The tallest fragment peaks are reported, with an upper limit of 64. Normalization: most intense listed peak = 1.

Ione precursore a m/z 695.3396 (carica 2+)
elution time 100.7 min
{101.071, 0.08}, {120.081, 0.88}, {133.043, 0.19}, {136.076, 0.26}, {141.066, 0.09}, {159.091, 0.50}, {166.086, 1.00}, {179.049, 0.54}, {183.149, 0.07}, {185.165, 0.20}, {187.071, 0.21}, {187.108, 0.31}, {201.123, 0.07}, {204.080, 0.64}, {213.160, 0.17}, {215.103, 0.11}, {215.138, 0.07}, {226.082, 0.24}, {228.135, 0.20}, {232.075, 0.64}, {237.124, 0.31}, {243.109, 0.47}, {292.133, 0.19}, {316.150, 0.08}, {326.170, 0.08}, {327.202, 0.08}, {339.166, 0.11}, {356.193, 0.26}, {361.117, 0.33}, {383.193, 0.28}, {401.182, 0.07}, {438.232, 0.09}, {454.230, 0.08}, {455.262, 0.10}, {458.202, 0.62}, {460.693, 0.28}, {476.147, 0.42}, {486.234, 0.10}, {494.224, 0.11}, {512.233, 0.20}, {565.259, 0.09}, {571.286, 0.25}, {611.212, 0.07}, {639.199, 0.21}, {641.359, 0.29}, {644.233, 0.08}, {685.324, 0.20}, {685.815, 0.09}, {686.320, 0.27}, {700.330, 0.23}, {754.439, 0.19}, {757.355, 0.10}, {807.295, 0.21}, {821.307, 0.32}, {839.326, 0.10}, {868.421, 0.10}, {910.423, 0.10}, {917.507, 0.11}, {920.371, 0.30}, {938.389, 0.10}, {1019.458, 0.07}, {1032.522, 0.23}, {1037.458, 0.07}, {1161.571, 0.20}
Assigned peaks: y1 166.086, y2 237.124, b2 215.103, b3 401.182, b4 458.202, b5 571.286, b6 700.330, b7 757.355, a2 187.108, int. PID 326.170, int. GPID 383.193, int. WGIE 486.234, immonium F 120.081, immonium W 159.091
Ranked matches:
#1 DVWGIEGPIDAAF | high, 99%
Chemical formula: C65H92N14O20; Mass error: +2.5 ppm; Cleavages seen: 8 of 12; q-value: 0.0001; Organism: Homo sapiens

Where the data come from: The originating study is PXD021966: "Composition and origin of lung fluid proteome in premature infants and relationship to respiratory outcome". The sample originates from Homo sapiens. Sample conditions: material: tracheal aspirate; clinical group: intubated premature infant with lung injury. Digested with trypsin. How were the spectra acquired? On Q Exactive, using HCD.